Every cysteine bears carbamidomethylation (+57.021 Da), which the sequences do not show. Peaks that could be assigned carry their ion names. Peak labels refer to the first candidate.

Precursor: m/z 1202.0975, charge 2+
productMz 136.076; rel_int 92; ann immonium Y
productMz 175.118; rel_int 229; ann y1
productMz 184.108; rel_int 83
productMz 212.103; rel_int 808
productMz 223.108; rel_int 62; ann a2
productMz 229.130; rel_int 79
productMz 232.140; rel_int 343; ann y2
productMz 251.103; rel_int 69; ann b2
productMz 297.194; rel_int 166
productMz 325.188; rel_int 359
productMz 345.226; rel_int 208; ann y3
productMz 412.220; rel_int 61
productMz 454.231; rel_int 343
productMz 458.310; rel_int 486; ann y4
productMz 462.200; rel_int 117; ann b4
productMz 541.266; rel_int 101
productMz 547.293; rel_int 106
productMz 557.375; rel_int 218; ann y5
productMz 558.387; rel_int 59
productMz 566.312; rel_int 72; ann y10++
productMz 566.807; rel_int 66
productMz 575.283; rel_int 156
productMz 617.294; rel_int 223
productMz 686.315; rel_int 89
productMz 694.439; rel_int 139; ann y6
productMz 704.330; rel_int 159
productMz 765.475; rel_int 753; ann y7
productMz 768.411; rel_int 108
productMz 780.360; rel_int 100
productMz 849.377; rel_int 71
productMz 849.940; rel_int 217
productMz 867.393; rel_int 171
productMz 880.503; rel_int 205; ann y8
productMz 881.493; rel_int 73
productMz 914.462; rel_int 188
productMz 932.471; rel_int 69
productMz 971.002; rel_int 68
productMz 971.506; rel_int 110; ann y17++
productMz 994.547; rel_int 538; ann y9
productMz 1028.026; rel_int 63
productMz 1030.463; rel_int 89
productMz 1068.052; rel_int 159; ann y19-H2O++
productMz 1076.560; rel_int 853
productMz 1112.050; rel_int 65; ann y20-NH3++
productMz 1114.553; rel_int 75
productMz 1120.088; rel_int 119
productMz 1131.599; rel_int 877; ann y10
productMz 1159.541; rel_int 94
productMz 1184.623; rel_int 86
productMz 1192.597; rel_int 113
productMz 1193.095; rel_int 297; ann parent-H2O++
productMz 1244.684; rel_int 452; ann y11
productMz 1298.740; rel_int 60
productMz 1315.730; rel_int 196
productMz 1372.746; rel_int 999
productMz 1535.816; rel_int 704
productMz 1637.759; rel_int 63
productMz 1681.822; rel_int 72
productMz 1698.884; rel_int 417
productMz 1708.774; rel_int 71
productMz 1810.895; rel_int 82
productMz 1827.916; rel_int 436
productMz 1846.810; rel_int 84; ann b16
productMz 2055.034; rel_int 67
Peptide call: YSPNARYYGSLHNDAHVILGR - 99%
Monoisotopic mass: 2402.1880 Da
Share of listed intensity explained: 39%
Backbone bonds with an ion: 13 of 20
Neutral mass: 2402.180 Da
Peptide ends: one end was not made by the enzyme
Residues the ladder does not order: Y1-S2, P3-N4, A5-S10

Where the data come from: Digestion: trypsin. Instrument of acquisition: Q Exactive HF.